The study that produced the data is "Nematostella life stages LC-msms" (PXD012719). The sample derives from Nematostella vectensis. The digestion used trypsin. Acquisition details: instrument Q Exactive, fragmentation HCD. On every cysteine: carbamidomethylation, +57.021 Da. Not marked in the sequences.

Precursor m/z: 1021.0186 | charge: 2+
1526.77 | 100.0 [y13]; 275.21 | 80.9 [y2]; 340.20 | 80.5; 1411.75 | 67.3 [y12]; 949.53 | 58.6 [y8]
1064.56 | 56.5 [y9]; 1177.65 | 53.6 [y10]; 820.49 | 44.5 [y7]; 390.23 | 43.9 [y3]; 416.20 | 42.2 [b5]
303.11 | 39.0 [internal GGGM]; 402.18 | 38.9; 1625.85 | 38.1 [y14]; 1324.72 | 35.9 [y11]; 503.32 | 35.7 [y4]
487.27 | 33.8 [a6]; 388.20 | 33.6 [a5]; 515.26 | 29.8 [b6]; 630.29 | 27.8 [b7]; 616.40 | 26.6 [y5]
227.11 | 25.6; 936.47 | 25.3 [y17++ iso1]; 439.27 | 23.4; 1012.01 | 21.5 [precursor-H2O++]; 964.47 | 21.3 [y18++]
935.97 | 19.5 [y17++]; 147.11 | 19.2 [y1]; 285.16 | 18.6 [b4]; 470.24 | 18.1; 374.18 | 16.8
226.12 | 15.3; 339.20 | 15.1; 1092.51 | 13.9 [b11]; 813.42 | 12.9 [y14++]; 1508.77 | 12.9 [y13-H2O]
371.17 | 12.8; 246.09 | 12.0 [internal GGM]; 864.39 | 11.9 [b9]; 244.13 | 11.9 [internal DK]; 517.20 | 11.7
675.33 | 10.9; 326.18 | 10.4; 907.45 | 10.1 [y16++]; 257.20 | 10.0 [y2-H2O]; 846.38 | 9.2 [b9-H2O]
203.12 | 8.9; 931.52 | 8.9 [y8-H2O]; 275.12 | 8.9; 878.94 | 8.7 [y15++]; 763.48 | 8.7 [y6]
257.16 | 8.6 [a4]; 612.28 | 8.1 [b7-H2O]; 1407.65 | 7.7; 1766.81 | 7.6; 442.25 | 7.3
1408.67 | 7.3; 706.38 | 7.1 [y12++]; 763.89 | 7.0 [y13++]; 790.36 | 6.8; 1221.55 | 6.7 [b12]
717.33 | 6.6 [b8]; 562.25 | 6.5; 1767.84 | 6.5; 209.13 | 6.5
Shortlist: {"LGGGMVDSFLDEGFLLDKK": "99%"}
Mods: none; Elemental formula: C92H145N21O29S; Calculated monoisotopic mass: 2040.0238 Da; Error: -0.6 ppm; Explained intensity: 76%; Bond coverage: 18 of 18